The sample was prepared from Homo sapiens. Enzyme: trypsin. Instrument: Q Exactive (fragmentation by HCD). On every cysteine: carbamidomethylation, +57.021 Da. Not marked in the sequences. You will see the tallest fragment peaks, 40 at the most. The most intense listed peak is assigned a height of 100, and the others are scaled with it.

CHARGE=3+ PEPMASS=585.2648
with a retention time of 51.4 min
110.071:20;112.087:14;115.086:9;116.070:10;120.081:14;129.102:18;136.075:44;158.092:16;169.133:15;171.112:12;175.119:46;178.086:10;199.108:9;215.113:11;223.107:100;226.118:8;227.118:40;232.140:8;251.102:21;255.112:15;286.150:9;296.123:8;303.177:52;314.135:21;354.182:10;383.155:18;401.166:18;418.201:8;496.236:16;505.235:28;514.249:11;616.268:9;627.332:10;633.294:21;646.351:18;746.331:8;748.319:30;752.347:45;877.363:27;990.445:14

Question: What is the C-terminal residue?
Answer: Arginine (R)

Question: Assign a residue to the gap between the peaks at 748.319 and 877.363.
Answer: Difference 129.044, in line with glutamate (E) (residue mass 129.043).

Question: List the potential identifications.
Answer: SYPTDSILEDQSDQR (very high)

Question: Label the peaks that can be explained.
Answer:
112.087: immonium R-NH3
136.075: immonium Y
158.092: y1-NH3
171.112: internal PT-CO
175.119: y1
199.108: internal PT
223.107: a2
251.102: b2
286.150: y2-NH3
296.123: internal PTD-H2O
303.177: y2
314.135: internal PTD
401.166: internal PTDS
418.201: y3
505.235: y4
514.249: internal PTDSI
616.268: y5-NH3
627.332: internal PTDSIL
633.294: y5
746.331: b7-H2O
748.319: y6
752.347: y13²⁺
877.363: y7
990.445: y8

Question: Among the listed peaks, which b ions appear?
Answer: b2.

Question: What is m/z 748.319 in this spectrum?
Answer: Peak at m/z 748.319, assigned y6: the last 6 residues (DQSDQR), charge 1+.

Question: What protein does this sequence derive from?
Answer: SWI/SNF-related matrix-associated actin-dependent regulator of chromatin subfamily B member 1 (SMARCB1, Q12824), residues 247 to 261.

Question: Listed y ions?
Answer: y1, y2, y3, y4, y5, y6, y7, y8 and y13.